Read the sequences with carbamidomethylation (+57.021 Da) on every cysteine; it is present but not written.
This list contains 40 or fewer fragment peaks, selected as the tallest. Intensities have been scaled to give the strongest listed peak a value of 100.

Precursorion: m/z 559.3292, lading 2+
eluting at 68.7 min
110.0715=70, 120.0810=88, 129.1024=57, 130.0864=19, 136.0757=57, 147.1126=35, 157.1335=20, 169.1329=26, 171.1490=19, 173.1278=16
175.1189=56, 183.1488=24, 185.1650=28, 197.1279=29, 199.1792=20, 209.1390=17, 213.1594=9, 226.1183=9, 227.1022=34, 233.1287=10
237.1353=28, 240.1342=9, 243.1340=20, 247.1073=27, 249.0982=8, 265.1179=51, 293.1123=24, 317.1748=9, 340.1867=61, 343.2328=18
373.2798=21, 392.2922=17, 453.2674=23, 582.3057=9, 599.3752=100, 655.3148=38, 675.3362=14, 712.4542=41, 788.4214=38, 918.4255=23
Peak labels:
129.1024	y1-H2O
130.0864	y1-NH3
136.0757	imm Y
147.1126	y1
265.1179	a2
293.1123	b2
340.1867	int LPE
373.2798	y3
453.2674	int ILPE
599.3752	y5
712.4542	y6
Best match: EYILPELLK
Probability: 0.99
Mass error: +0.7 ppm; Cleavages seen: 5 of 8; Residues the ladder does not order: E1-Y2, P5-E6

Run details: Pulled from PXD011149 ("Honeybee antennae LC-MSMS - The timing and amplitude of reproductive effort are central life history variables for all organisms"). Biological source: Apis mellifera. Digestion enzyme: trypsin. The mass spectrometer used for acquisition was Q Exactive.